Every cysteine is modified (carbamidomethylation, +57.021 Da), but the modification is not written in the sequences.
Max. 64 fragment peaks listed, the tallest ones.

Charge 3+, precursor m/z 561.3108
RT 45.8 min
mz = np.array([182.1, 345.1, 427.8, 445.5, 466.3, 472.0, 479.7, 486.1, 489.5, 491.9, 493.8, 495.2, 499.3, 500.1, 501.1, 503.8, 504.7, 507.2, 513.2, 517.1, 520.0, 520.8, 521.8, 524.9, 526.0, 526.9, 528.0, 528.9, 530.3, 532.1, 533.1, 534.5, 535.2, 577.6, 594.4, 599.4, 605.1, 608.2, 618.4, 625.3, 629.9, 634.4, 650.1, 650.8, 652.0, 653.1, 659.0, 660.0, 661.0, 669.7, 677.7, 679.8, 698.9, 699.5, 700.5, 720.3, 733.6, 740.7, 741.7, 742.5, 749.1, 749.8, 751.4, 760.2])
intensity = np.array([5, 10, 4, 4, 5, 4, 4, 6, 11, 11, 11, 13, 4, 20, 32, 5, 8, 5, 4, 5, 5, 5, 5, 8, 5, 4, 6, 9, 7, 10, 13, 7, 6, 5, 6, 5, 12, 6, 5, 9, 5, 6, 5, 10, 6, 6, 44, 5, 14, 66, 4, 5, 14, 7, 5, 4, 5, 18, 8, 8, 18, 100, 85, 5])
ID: AITFHRKKNLQYY (prob. 99%)
Elemental formula: C79H120N22O19; Calculated mass: 1680.9100 Da; Share of listed intensity explained: 35%; Cleavages seen: 6 of 12; Protein match: GTP-binding nuclear protein spi1 (spi1, P28748); Location: 134-146; Protein's organism: Schizosaccharomyces pombe; Specificity: one end was not made by the enzyme; Order not fixed by the main ion series: A1-I2, H5-K8, N9-Q11
Matched peaks: 749.8 (y11²⁺); 669.7 (b11²⁺); 501.1 (b12³⁺); 500.1 (y11³⁺); 698.9 (y10²⁺); 491.9 (b8²⁺); 345.1 (y2); 625.3 (y9²⁺); 182.1 (y1)

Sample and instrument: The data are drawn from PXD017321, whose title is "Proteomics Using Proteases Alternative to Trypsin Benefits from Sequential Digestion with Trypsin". Sample organism: Schizosaccharomyces pombe OY26. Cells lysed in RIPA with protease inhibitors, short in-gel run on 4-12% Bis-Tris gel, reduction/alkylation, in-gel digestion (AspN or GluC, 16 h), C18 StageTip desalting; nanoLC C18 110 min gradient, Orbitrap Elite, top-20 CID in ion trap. Conditions of this sample: strain: oy26; material: whole cell lysate; extract: in-gel digest with AspN. The proteins were cleaved with Asp-N. Spectra were recorded on LTQ Orbitrap Elite using CID fragmentation. Fragment m/z values are accurate only to about 0.5.